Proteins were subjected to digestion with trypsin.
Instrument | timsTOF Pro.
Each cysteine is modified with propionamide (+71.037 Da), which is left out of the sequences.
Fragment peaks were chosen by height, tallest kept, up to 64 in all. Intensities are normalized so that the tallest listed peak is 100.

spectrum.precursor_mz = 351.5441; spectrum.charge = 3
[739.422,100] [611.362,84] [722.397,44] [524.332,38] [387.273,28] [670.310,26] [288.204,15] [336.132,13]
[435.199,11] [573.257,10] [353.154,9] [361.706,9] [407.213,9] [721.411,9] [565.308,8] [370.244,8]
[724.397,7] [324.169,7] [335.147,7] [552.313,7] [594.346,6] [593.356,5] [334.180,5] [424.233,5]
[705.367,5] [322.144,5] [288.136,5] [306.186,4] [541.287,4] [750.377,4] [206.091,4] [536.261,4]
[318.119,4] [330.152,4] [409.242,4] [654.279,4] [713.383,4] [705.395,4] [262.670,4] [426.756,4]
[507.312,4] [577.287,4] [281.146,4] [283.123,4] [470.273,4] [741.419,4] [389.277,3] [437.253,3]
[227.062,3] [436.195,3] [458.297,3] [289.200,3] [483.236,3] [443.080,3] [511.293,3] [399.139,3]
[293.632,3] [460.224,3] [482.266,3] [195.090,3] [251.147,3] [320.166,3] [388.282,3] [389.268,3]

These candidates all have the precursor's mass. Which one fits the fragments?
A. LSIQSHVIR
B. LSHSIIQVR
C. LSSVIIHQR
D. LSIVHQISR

A, that is, LSIQSHVIR.

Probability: 99%
Interpreted peaks:
y4^2: 262.67
y2: 288.20
y5^2: 306.19
SHV internal: 324.17
y6-17^2: 361.71
y3-17: 370.24
y3: 387.27
y7^2: 426.76
SHVI internal: 437.25
y8^2: 470.27
b5-18: 511.29
y4: 524.33
y5-18: 593.36
y5: 611.36
y6-18: 721.41
y6-17: 722.40
y6: 739.42